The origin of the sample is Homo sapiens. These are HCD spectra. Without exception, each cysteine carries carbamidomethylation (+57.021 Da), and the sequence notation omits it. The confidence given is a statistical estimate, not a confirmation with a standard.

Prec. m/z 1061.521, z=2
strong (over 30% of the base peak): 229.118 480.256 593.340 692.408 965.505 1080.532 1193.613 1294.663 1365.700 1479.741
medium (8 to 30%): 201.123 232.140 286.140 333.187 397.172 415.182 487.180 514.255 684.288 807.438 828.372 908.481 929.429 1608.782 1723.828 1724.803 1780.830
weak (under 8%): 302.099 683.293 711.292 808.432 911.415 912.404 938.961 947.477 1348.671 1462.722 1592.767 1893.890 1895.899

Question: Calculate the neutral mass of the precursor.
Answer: A neutral mass of 2121.027 Da follows from (m/z − 1.00728) × 2.

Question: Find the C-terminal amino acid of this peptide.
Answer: R (arginine).

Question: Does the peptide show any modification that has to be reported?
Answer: None to report.

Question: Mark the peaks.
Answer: 232.140 [y2] | 333.187 [y3] | 480.256 [y4] | 593.340 [y5] | 692.408 [y6] | 807.438 [y7] | 908.481 [y8] | 965.505 [y9] | 1080.532 [y10] | 1193.613 [y11] | 1294.663 [y12] | 1365.700 [y13] | 1479.741 [y14] | 1608.782 [y15] | 1723.828 [y16] | 1780.830 [y17] | 229.118 [b2] | 514.255 [b5] | 828.372 [b8] | 929.429 [b9] | 1348.671 [y13-NH3] | 1462.722 [y14-NH3] | 911.415 [b9-H2O] | 201.123 [a2] | 286.140 [internal-IGD] | 302.099 [internal-GDE] | 415.182 [internal-EIGD]

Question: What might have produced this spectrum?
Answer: VEIGDENATLDGTDVLFTGR (confident, 99%)

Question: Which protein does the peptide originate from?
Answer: Putative hydrolase DDAH2 (DDAH2, O95865), residues 115 to 134.

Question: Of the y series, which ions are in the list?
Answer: y2, y3, y4, y5, y6, y7, y8, y9, y10, y11, y12, y13, y14, y15, y16 and y17.

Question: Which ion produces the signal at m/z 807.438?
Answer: The m/z 807.438 peak is y7, meaning the last 7 residues (DVLFTGR), charge 1+.